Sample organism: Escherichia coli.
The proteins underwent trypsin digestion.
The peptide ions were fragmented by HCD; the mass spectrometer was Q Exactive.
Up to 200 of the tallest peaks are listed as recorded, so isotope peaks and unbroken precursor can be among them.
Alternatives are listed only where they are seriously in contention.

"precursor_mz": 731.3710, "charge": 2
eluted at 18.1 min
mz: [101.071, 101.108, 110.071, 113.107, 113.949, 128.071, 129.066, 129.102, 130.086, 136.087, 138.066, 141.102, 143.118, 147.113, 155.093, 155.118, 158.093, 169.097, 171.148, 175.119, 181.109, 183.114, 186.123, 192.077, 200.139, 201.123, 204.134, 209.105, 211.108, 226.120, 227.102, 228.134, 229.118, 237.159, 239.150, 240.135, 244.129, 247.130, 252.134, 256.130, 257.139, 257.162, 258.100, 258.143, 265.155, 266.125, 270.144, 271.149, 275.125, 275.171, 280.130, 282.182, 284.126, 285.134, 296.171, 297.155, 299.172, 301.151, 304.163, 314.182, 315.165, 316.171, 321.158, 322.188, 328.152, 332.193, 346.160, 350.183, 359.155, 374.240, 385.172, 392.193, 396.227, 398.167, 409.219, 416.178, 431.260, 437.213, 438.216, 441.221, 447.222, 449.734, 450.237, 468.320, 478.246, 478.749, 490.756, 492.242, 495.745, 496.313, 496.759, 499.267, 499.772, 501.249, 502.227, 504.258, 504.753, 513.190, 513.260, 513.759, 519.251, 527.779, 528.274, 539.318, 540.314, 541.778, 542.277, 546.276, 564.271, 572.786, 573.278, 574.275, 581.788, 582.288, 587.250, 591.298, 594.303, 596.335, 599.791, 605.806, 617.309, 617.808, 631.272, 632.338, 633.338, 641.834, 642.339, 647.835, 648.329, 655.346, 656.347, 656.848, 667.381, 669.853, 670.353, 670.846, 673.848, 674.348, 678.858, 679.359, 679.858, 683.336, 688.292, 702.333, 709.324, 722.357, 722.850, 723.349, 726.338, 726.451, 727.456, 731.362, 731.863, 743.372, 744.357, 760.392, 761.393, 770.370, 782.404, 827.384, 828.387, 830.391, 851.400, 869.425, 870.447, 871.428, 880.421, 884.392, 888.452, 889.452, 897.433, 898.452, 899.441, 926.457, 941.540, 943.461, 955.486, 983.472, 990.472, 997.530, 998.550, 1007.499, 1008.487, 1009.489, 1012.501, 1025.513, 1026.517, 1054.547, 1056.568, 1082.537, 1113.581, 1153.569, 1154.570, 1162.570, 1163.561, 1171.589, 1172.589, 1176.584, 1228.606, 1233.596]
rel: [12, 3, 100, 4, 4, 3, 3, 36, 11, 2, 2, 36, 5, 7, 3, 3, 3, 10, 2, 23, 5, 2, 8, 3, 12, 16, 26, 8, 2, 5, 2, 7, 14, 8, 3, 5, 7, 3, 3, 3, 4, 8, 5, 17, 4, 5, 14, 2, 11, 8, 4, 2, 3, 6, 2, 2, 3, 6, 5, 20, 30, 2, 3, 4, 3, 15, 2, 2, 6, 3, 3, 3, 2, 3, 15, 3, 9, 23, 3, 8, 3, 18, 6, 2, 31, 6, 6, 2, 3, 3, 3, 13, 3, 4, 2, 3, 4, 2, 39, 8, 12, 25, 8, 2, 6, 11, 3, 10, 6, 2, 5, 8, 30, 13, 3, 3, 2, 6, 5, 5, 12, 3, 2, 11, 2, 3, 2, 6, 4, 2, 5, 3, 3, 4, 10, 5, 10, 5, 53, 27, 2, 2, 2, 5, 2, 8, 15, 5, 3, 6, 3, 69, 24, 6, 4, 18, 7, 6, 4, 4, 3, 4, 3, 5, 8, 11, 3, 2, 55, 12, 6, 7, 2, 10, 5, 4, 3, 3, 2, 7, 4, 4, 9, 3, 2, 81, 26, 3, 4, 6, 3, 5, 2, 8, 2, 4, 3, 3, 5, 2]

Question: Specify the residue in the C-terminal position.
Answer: R, arginine.

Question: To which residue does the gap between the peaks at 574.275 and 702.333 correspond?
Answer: Measured gap 128.058 versus residue mass 128.059: a match to glutamine (Q).

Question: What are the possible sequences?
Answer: DLAHHQQLSQER 90%

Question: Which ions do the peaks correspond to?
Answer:
y1 175.119
y2 304.163
y4 519.251
y5 632.338
y6 760.392
y7 888.452
y8 1025.513
y8 2+ 513.260
y9 1162.570
y9 2+ 581.788
y10 1233.596
y10 2+ 617.309
y11 2+ 673.848
b2 229.118
b4 437.213
b5 574.275
b6 702.333
b7 830.391
b8 943.461
y1-NH3 158.093
y4-H2O 501.249
y4-NH3 502.227
y6-NH3 743.372
y7-H2O 870.447
y7-NH3 871.428
y8-H2O 1007.499
y8-NH3 1008.487
y8-H2O 2+ 504.258
y8-NH3 2+ 504.753
y9-H2O 2+ 572.786
y9-NH3 2+ 573.278
b2-H2O 211.108
b8-NH3 926.457
b9-H2O 1012.501
a2 201.123
a4 409.219
a5 546.276
parent-H2O 2+ 722.357
parent-NH3 2+ 722.850
parent 2+ 731.362
internal-HH-CO 247.130
internal-HQ 266.125
internal-HH 275.125
internal-LAH 322.188
internal-AHH 346.160
imm(Q) 101.071
imm(H) 110.071
b4 isotope 438.216
y8 2+ isotope 513.759
y9 2+ isotope 582.288
y10 2+ isotope 617.808
y5 isotope 633.338
y11 2+ isotope 674.348
parent-NH3 2+ isotope 723.349
parent 2+ isotope 731.863
y6 isotope 761.393
y7 isotope 889.452
y8-NH3 isotope 1009.489
y8 isotope 1026.517

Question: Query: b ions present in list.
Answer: b2, b4, b5, b6, b7 and b8.

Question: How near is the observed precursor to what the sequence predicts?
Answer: The calculated m/z equals 731.3633; accordingly, the error equals +10.5 ppm.